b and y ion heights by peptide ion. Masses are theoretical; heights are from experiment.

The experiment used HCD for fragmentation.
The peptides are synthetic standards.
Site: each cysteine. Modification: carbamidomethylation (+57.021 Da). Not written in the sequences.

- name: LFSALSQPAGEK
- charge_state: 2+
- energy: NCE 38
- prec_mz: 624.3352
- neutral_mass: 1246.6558
mz          norm. int.  assignment
147.113     4.0         y1
261.160     17.0        b2
276.155     3.0         y2
315.166     1.0         y6²⁺
333.177     15.0        y3
348.192     7.0         b3
404.214     6.0         y4
419.229     2.0         b4
501.267     100.0       y5
629.325     3.0         y6
716.357     24.0        y7
829.441     12.0        y8
900.479     7.0         y9
987.511     17.0        y10
1134.579    1.0         y11
//

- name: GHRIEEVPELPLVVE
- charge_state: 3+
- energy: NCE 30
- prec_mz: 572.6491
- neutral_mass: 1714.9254
mz          norm. int.  assignment
148.060     49.0        y1
247.129     68.0        y2
346.197     2.0         y3
361.683     3.0         b6²⁺
411.217     8.0         b7²⁺
459.743     6.0         b8²⁺
524.265     35.0        b9²⁺
556.334     2.0         y5
580.807     100.0       b10²⁺
593.315     2.0         b5
629.333     72.0        b11²⁺
685.875     36.0        b12²⁺
722.358     6.0         b6
735.409     15.0        b13²⁺
784.943     1.0         b14²⁺
821.426     27.0        b7
918.479     1.0         b8
1047.522    11.0        b9
1160.606    28.0        b10
1370.743    2.0         b12
//

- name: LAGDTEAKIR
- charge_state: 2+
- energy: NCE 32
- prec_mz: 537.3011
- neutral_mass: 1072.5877
mz          norm. int.  assignment
175.119     16.0        y1
185.128     36.0        b2
242.150     6.0         b3
288.203     7.0         y2
308.692     1.0         y5²⁺
357.177     6.0         b4
359.216     15.0        y6²⁺
416.298     7.0         y3
416.730     10.0        y7²⁺
445.241     55.0        y8²⁺
458.225     1.0         b5
480.759     75.0        y9²⁺
487.335     25.0        y4
616.378     19.0        y5
717.425     35.0        y6
786.399     1.0         b8
832.452     13.0        y7
889.474     100.0       y8
899.483     2.0         b9
960.511     40.0        y9
//

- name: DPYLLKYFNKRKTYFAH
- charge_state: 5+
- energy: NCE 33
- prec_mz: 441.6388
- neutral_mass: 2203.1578
mz          norm. int.  assignment
156.077     100.0       y1
213.087     3.0         b2
227.114     13.0        y2
376.150     4.0         b3
437.903     11.0        y10³⁺
461.748     3.0         y7²⁺
489.234     2.0         b4
492.258     30.0        y11³⁺
525.796     3.0         y8²⁺
534.956     17.0        y12³⁺
537.246     2.0         y4
572.651     15.0        y13³⁺
582.817     8.0         y9²⁺
610.346     8.0         y14³⁺
656.352     11.0        y10²⁺
664.700     3.0         y15³⁺
737.883     17.0        y11²⁺
801.931     5.0         y12²⁺
858.473     2.0         y13²⁺
//

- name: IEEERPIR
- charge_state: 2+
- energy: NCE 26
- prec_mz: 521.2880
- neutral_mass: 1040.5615
mz          norm. int.  assignment
175.119     39.0        y1
243.134     28.0        b2
271.182     47.0        y4²⁺
335.703     96.0        y5²⁺
385.256     35.0        y3
400.225     100.0       y6²⁺
464.746     16.0        y7²⁺
541.357     12.0        y4
657.320     17.0        b5
867.457     41.0        b7
//

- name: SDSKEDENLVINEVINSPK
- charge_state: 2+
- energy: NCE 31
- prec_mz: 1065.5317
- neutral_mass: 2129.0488
mz          norm. int.  assignment
147.113     15.0        y1
203.066     12.0        b2
244.166     100.0       y2
290.098     8.0         b3
331.198     59.0        y3
418.193     14.0        b4
445.241     74.0        y4
547.236     49.0        b5
558.325     66.0        y5
657.393     34.0        y6
662.263     43.0        b6
670.383     6.0         y12²⁺
737.339     6.0         b13²⁺
786.436     17.0        y7
791.305     28.0        b7
900.479     70.0        y8
905.348     14.0        b8
964.502     6.0         y17²⁺
1013.563    86.0        y9
1018.432    23.0        b9
1112.631    62.0        y10
1117.501    23.0        b10
1225.715    21.0        y11
1230.585    10.0        b11
1339.758    18.0        y12
1468.801    10.0        y13
1473.670    5.0         b13
1572.739    5.0         b14
1583.828    12.0        y14
1712.870    6.0         y15
//